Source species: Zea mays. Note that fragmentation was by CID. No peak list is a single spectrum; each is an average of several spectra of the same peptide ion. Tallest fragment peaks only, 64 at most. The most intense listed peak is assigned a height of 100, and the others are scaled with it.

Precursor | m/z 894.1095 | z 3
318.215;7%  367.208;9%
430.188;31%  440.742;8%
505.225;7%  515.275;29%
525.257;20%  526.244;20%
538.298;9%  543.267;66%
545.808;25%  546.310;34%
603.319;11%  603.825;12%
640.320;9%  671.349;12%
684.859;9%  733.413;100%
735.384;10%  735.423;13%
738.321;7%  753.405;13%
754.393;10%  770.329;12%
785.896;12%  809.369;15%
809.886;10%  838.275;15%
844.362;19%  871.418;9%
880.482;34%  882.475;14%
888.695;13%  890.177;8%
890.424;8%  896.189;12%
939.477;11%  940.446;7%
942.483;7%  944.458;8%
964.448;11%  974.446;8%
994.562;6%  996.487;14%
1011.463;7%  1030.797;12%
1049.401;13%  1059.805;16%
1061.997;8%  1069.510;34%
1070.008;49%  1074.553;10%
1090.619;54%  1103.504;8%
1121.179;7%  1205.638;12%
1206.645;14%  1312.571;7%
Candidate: SVDQLPIDAGDSNYDPLFPVGYGLK
How sure: good, 90%
Alternatives: nothing close
Modifications: none
Monoisotopic mass: 2679.3068 Da
Matched intensity: 64%
Bond coverage: 11 of 24
Residues whose order the peaks leave open: S1-Q4, D8-A9, D11-N13, P16-L17, P19-K25
Fragment assignments:
m/z 367.208: y7++
m/z 430.188: b4+
m/z 440.742: y8++
m/z 515.275: a5+
m/z 525.257: b5-H2O+
m/z 526.244: b5-NH3+
m/z 543.267: b5+
m/z 545.808: y10++
m/z 603.319: y11++
m/z 603.825: y11++ iso1
m/z 640.320: b6+
m/z 684.859: y12++
m/z 733.413: y7+
m/z 735.384: b7-H2O+
m/z 753.405: b7+
m/z 871.418: y16++
m/z 880.482: y8+
m/z 939.477: b9+
m/z 964.448: y18++
m/z 996.487: b10+
m/z 1069.510: y20++
m/z 1070.008: y20++ iso1
m/z 1090.619: y10+
m/z 1205.638: y11+
m/z 1206.645: y11+ iso1
m/z 1312.571: b13+